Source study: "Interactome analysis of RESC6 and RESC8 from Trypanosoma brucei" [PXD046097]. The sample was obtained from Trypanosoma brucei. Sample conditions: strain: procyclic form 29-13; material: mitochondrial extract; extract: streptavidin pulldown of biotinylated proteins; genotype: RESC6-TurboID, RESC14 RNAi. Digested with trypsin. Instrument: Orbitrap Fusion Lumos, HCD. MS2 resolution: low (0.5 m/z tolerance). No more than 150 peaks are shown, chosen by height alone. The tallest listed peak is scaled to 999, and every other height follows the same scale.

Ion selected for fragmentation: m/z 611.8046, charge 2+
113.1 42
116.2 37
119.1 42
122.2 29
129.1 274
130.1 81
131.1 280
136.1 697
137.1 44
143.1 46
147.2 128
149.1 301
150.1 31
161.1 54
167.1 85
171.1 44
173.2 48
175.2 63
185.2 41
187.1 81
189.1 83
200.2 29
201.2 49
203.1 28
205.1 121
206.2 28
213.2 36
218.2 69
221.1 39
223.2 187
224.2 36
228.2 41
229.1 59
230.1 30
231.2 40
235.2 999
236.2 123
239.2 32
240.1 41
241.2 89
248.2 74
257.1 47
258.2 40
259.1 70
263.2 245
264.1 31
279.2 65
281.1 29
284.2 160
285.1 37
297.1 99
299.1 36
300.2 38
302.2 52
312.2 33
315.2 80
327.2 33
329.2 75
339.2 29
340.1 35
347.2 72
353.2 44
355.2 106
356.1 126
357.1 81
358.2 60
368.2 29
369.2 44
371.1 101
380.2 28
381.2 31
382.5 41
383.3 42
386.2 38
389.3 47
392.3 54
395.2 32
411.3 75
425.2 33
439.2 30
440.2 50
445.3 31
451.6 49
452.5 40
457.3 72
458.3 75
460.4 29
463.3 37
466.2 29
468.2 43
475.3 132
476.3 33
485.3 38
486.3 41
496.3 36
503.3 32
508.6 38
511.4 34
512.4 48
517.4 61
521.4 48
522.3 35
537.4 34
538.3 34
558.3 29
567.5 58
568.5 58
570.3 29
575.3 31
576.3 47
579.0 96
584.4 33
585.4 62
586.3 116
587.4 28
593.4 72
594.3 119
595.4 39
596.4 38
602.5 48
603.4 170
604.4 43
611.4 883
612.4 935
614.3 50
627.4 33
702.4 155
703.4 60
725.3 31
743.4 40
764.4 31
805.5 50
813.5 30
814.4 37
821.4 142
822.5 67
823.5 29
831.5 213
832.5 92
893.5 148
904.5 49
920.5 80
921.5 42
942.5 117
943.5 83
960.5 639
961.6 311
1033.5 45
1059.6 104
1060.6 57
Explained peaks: y1 +K 147.2, y2 +A 218.2, y3 +E 347.2, y4 +Q 475.3, y5 +Q 603.4, y6 +V 702.4, y7 +E 831.5, y8 +E 960.5, y9 +V 1059.6, b2 +YV 263.2, b3 +E 392.3, y1-H2O 129.1, y2-H2O 200.2, y2-NH3 201.2, y3-H2O 329.2, y4-H2O 457.3, y4-NH3 458.3, y5-H2O 585.4, y5-NH3 586.3, y7-H2O 813.5, y7-NH3 814.4, y8-H2O 942.5, b4-H2O 503.3, a2 235.2, y4 isotope 476.3, y5-NH3 isotope 587.4, y5 isotope 604.4, y6 isotope 703.4, y7 isotope 832.5, y8 isotope 961.6, y9 isotope 1060.6
Possible identities:
#1 YVEEVQQEAK - 99%
Modified residues: none
Formula: C53H83N13O20
Error: +5.7 ppm
Explained intensity: 33%
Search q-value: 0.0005
Protein: DUF4460 domain-containing protein (Tb09.160.1280, Q38FQ8)
Location: 480-489
Neutral mass: 1221.595 Da